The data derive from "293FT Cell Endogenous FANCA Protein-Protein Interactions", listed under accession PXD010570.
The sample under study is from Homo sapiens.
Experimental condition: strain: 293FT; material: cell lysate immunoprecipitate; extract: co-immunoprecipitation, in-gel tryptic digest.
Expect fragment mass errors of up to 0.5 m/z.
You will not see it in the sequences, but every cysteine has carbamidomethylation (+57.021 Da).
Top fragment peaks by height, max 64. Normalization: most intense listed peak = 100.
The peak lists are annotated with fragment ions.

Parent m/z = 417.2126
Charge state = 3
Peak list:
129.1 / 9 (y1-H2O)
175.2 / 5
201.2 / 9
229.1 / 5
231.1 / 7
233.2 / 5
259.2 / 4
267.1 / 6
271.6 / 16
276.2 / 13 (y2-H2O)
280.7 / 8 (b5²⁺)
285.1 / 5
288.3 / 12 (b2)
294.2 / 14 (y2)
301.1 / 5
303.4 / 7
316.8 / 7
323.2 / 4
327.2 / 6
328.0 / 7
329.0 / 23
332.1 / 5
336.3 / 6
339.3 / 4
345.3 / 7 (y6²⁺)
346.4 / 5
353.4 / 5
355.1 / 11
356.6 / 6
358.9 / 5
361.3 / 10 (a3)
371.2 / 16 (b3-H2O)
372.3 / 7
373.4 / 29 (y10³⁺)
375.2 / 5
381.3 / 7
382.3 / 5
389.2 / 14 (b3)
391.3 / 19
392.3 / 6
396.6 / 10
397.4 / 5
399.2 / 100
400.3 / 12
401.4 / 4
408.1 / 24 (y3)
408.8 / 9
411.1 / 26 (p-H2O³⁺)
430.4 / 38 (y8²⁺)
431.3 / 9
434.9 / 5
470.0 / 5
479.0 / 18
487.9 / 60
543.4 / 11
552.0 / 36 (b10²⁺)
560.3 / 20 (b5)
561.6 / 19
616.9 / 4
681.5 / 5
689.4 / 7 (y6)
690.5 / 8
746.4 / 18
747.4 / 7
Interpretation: MRTGNLPANM[+15.9949]K at M+1
Posterior probability: 0.75
Also possible: KM[+15.9949]DQSLELNR, probability 0.15